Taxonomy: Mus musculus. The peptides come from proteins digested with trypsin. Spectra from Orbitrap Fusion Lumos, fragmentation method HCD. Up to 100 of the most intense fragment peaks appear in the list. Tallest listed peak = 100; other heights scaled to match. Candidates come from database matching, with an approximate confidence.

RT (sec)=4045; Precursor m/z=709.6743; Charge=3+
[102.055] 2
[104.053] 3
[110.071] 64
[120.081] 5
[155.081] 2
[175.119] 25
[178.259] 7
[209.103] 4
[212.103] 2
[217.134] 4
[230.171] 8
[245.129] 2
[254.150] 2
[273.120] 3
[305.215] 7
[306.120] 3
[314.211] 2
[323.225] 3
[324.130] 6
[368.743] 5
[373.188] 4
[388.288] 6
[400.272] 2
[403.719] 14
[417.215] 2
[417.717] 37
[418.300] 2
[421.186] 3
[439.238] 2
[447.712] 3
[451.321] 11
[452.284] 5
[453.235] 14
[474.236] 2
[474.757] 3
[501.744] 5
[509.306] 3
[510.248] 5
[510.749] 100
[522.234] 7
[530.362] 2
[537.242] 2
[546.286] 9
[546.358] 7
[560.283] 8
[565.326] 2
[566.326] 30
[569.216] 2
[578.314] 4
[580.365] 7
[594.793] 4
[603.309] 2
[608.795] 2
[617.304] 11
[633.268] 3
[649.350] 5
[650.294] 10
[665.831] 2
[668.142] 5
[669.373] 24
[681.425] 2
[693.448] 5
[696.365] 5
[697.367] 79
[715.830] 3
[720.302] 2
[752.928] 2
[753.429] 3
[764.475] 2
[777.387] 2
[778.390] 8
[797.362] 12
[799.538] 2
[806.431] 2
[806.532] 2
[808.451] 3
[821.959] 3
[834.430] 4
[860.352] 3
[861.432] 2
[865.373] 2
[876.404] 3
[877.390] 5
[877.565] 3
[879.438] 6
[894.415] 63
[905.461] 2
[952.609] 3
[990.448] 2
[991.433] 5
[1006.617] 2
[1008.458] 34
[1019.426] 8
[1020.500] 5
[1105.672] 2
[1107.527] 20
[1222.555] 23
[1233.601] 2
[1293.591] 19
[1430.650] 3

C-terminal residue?
R, that is, arginine.

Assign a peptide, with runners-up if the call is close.
* [TMTpro]-FGGMHADVNPFQTMDR (prob. 99%)

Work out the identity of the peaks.
  510.749 b7^2
  697.367 b4
  110.071 imm H
  894.415 y7
  417.717 b5^2
  1008.458 y8
  566.326 b3
  175.119 y1
  669.373 a4
  1222.555 y10
  1107.527 y9
  1293.591 y11
  453.235 b6^2
  797.362 y6
  617.304 b9^2
  650.294 y5
  560.283 b8^2
  522.234 y4
  305.215 cleaved tag
  324.130 internal HAD
  991.433 y8-NH3
  452.284 b1
  120.081 imm F
  1020.500 b7
  501.744 b7-H2O^2
  877.390 y7-NH3
  209.103 internal HA
  373.188 internal PFQ
  217.134 internal PF-CO
  834.430 b5
  273.120 y2-NH3
  633.268 y5-NH3
  447.712 y7^2
  715.830 y12^2
  421.186 y3
  876.404 y7-H2O
  509.306 b2
  104.053 imm M
  1430.650 y12
  245.129 internal PF
  990.448 y8-H2O
  212.103 internal NP
  474.236 internal PFQT
  608.795 b9-NH3^2
  665.831 b10^2
  1233.601 b9
  806.431 a5
  720.302 internal PFQTMD
  905.461 b6
Likely also present: [TMTpro]-SGEAETPPK[TMTpro]HPGVLK[TMTpro]VEAILEK[TMTpro] [z=5] - y1 451.321, b3 578.314, y2 580.365, b4 649.350, y3 693.448, b5 778.390, y4 806.532, y5 877.565, b6 879.438, y6 1006.617